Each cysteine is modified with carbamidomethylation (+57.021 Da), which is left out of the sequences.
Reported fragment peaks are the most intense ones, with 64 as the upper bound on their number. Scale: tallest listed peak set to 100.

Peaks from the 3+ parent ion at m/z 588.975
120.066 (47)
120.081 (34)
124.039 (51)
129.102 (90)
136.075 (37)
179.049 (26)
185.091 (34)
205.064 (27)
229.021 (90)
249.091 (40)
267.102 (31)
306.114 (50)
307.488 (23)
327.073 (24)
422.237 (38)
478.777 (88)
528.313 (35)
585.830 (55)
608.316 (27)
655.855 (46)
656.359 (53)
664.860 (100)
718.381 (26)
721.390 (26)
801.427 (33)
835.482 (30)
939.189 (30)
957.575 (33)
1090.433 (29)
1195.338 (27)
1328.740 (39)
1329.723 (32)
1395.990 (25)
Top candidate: KQDRTLTIVDTGIGM(ox)T
Probability correct: 99%
Alternative assignments: none found
Mods: oxidation on M15
Calculated mass: 1763.9087 Da
Intensity explained: 49%
Bond coverage: 8 of 15
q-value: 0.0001
Observed mass: 1763.903 Da
Stretches of unproven order: K1-T7, T11-G12
Fragment annotation: 120.07 y1, 267.10 y2, 422.24 b7++, 478.78 b8++, 528.31 b9++, 585.83 b10++, 1328.74 b12, 664.86 b12++, 721.39 b13++, 249.09 y2-H2O, 306.11 y3-H2O, 655.86 b12-H2O++, 656.36 b12-NH3++, 205.06 internal GM(ox)

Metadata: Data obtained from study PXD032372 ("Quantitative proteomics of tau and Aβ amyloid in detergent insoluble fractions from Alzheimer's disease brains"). The sample is from Homo sapiens. Sample conditions: material: frontal cortex; clinical group: Alzheimer's disease. The proteins had been digested by Lys-N. The instrument in this experiment was Orbitrap Eclipse; ions were fragmented by HCD.